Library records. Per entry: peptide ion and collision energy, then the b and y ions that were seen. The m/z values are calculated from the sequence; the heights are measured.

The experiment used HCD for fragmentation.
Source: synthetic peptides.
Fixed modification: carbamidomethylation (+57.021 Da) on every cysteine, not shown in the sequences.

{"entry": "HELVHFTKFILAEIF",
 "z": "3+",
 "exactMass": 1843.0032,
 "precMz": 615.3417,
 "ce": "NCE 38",
 "moz": [166.086, 267.109, 279.170, 308.664, 380.193, 382.198, 432.722, 479.261, 496.769, 570.303, 592.334, 616.320, 626.846, 683.382, 705.418, 718.906, 763.389, 783.427, 864.436, 992.531, 1139.600, 1252.684],
 "ab": [100, 67, 27, 20, 30, 8, 11, 43, 18, 34, 4, 27, 21, 7, 2, 5, 15, 3, 9, 4, 2, 2],
 "ion": ["y1", "b2", "y2", "b5(2+)", "b3", "b6(2+)", "b7(2+)", "b4", "b8(2+)", "b9(2+)", "y5", "b5", "b10(2+)", "y11(2+)", "y6", "b12(2+)", "b6", "b13(2+)", "b7", "b8", "b9", "b10"]}

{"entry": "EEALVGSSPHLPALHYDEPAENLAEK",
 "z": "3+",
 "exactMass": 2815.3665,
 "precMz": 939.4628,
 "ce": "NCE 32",
 "moz": [147.113, 259.092, 276.155, 330.130, 347.193, 436.230, 443.214, 460.277, 542.282, 574.320, 599.304, 686.336, 703.362, 708.326, 764.868, 769.902, 774.399, 800.386, 848.912, 871.452, 905.455, 973.468, 973.984, 1000.495, 1007.479, 1022.510, 1057.513, 1066.026, 1109.542, 1115.521, 1120.563, 1122.034, 1138.053, 1179.056, 1187.587, 1235.598, 1244.129, 1278.585, 1288.653, 1401.737, 1415.644, 1528.728, 1599.765, 1696.818, 1809.902],
 "ab": [9, 35, 9, 100, 15, 1, 30, 7, 6, 13, 2, 1, 6, 13, 2, 2, 3, 1, 20, 33, 7, 2, 7, 18, 4, 22, 3, 9, 8, 17, 7, 1, 48, 6, 23, 2, 3, 17, 2, 3, 9, 2, 2, 26, 2],
 "ion": ["y1", "b2", "y2", "b3", "y3", "y8(2+)", "b4", "y4", "b5", "y5", "b6", "b7", "y6", "y12(2+)", "y13(2+)", "b15(2+)", "y7", "y14(2+)", "y15(2+)", "y8", "y16(2+)", "b18(2+)", "y17(2+)", "y9", "b10", "y18(2+)", "b20(2+)", "y19(2+)", "y20(2+)", "y10", "b11", "b21(2+)", "y21(2+)", "b22(2+)", "y22(2+)", "b23(2+)", "y23(2+)", "y11", "b13", "b14", "y12", "y13", "y14", "y15", "y16"]}

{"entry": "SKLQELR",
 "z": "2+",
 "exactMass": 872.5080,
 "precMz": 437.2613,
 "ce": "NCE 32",
 "moz": [175.119, 216.134, 288.203, 329.218, 329.698, 393.745, 417.246, 545.304, 586.320, 658.388, 699.404],
 "ab": [30, 25, 11, 9, 1, 13, 12, 43, 7, 100, 6],
 "ion": ["y1", "b2", "y2", "b3", "y5(2+)", "y6(2+)", "y3", "y4", "b5", "y5", "b6"]}

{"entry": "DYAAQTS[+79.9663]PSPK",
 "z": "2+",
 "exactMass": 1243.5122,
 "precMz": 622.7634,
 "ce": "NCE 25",
 "moz": [147.113, 244.166, 279.098, 350.135, 412.681, 421.172, 428.250, 448.200, 483.718, 549.230, 595.249, 650.278, 696.296, 824.355, 895.392, 966.429],
 "ab": [4, 11, 85, 89, 8, 43, 19, 9, 46, 18, 24, 11, 57, 24, 100, 94],
 "ion": ["y1", "y2", "b2", "b3", "y7(2+)", "b4", "y4", "y8(2+)", "y9(2+)", "b5", "y5", "b6", "y6", "y7", "y8", "y9"]}

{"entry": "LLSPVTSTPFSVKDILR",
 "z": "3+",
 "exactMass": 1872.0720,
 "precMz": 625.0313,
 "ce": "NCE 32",
 "moz": [175.119, 227.175, 288.203, 314.207, 322.708, 401.287, 415.758, 489.293, 516.314, 537.819, 588.343, 631.859, 644.409, 682.383, 731.917, 736.903, 743.477, 780.443, 823.959, 830.509, 880.501, 977.578, 1074.631, 1175.678, 1262.710, 1363.758, 1462.826],
 "ab": [11, 47, 2, 16, 1, 11, 2, 1, 8, 44, 14, 27, 11, 100, 30, 2, 6, 40, 46, 10, 3, 6, 55, 7, 10, 11, 2],
 "ion": ["y1", "b2", "y2", "b3", "y5(2+)", "y3", "y7(2+)", "y8(2+)", "y4", "y9(2+)", "y10(2+)", "y11(2+)", "y5", "y12(2+)", "y13(2+)", "b14(2+)", "y6", "y14(2+)", "y15(2+)", "y7", "y16(2+)", "y8", "y9", "y10", "y11", "y12", "y13"]}

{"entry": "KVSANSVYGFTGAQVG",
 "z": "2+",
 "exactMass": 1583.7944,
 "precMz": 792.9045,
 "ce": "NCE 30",
 "moz": [175.108, 228.171, 303.166, 315.203, 386.240, 431.225, 453.738, 500.283, 527.272, 532.273, 577.796, 587.315, 606.306, 641.825, 679.341, 686.383, 705.854, 736.362, 755.388, 849.446, 899.426, 906.468, 1053.536, 1154.584, 1211.605, 1282.643, 1410.701],
 "ab": [59, 13, 44, 8, 7, 10, 11, 11, 16, 15, 28, 17, 49, 34, 8, 94, 15, 7, 32, 84, 14, 68, 100, 67, 38, 68, 32],
 "ion": ["y2", "b2", "y3", "b3", "b4", "y5", "b9(2+)", "b5", "b10(2+)", "y6", "b11(2+)", "b6", "b12(2+)", "b13(2+)", "y7", "b7", "b14(2+)", "y8", "b15(2+)", "b8", "y9", "b9", "b10", "b11", "b12", "b13", "b14"]}

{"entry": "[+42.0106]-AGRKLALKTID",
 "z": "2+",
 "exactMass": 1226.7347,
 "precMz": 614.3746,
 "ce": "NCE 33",
 "moz": [247.129, 320.200, 327.178, 348.177, 376.742, 440.790, 455.272, 476.271, 491.314, 547.856, 568.357, 589.356, 639.394, 660.393, 752.478, 880.573, 901.572, 981.620],
 "ab": [15, 2, 13, 6, 4, 95, 6, 16, 100, 79, 12, 3, 25, 2, 57, 70, 3, 4],
 "ion": ["y2", "b6(2+)", "b3", "y3", "b7(2+)", "b8(2+)", "b4", "y4", "b9(2+)", "b10(2+)", "b5", "y5", "b6", "y6", "b7", "b8", "y8", "b9"]}

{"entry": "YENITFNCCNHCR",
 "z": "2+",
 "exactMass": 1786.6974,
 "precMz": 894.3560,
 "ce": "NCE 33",
 "moz": [175.119, 293.113, 335.150, 407.156, 472.209, 510.681, 520.240, 586.251, 621.288, 634.740, 691.282, 746.282, 748.303, 812.824, 906.313, 1020.356, 1167.424, 1268.472, 1381.556, 1495.599],
 "ab": [14, 59, 21, 86, 13, 8, 9, 14, 6, 20, 13, 17, 15, 6, 26, 47, 54, 100, 12, 11],
 "ion": ["y1", "b2", "y2", "b3", "y3", "y7(2+)", "b4", "y4", "b5", "y9(2+)", "y10(2+)", "y5", "y11(2+)", "y12(2+)", "y6", "y7", "y8", "y9", "y10", "y11"]}